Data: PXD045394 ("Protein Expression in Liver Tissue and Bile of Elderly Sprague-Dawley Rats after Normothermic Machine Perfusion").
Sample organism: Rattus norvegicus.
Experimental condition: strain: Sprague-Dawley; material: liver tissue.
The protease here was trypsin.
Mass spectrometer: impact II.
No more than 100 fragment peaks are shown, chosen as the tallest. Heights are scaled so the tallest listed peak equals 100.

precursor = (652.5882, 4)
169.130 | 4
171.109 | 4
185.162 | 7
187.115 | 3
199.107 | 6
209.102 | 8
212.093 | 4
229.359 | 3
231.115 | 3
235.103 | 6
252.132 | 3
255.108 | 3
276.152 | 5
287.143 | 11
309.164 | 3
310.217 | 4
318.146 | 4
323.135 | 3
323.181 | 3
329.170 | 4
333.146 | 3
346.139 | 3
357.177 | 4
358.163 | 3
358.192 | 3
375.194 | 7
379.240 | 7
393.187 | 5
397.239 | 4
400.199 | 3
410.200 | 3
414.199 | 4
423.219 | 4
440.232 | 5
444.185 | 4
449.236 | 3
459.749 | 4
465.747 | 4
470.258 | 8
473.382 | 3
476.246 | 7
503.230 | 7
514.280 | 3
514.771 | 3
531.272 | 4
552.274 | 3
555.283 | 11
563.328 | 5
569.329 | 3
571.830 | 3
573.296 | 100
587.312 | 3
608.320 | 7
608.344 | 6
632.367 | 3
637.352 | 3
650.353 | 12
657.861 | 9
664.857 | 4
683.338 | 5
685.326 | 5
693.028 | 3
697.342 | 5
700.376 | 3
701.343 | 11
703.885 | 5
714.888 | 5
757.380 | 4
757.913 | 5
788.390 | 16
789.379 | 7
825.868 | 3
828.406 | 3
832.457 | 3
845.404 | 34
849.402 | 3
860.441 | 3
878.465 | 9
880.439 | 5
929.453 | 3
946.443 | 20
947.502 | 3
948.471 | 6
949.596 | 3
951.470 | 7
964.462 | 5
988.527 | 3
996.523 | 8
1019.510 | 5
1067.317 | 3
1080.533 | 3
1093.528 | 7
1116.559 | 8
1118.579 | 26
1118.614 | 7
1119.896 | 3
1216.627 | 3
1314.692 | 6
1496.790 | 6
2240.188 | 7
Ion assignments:
m/z 375.194: y3 +AER
m/z 476.246: y4 +T
m/z 573.296: y5 +P
m/z 788.390: y7 +SQ
m/z 845.404: y8 +G
m/z 946.443: y9 +T
m/z 1093.528: y10 +F
m/z 357.177: b4
m/z 470.258: b5 +L
m/z 569.329: b6 +V
m/z 1019.510: b10
m/z 1118.579: b11 +V
m/z 608.320: b12++ +P
m/z 1314.692: b13 +V
m/z 657.861: b13++
m/z 757.913: b15++ +IS
m/z 555.283: y5-H2O
m/z 683.338: y6-H2O
m/z 414.199: y8-H2O++
m/z 1496.790: b15-H2O
m/z 199.107: internal PT
m/z 449.236: internal ISFT
Peptide: VGEALVSHPEVPVISFTGSQPTAER (prob. 0.99)
PTMs: none
Calculated mass: 2606.3340 Da
Mass error: -4.0 ppm
Backbone bonds with an ion: 14 of 24